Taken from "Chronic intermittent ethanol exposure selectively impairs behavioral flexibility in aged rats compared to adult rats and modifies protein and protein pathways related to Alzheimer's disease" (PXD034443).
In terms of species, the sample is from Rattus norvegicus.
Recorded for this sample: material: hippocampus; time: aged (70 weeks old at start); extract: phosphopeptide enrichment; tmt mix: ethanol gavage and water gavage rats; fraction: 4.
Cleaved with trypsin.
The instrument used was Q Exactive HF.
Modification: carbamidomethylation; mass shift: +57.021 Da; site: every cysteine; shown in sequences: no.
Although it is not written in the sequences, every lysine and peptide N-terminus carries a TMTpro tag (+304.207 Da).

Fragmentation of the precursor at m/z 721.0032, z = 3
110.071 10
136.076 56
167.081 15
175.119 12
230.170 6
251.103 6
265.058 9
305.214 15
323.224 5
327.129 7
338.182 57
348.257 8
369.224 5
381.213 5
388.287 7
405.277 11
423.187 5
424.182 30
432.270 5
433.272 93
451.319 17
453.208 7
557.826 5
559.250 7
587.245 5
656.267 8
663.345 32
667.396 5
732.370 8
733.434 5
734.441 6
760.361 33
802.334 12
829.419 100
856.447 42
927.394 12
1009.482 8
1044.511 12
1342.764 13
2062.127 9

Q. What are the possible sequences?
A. QPPGGDYSQPS(+79.97)PLDYR
Confidence in the match: 99%

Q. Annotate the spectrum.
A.
136.076 → immonium Y
175.119 → y1
251.103 → int YS
265.058 → int PS(+79.97)
305.214 → tag ion
327.129 → int PGGD
338.182 → y2
405.277 → a1
424.182 → int PPGGD
433.272 → b1
453.208 → y3
587.245 → int PPGGDY
663.345 → y5
732.370 → y6-H3PO4
829.419 → y7-H3PO4
856.447 → b6
927.394 → y7
1044.511 → y9-H3PO4

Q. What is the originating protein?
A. Membrane-associated guanylate kinase, WW and PDZ domain-containing protein 2 (Magi2, O88382), residues 1102 to 1117.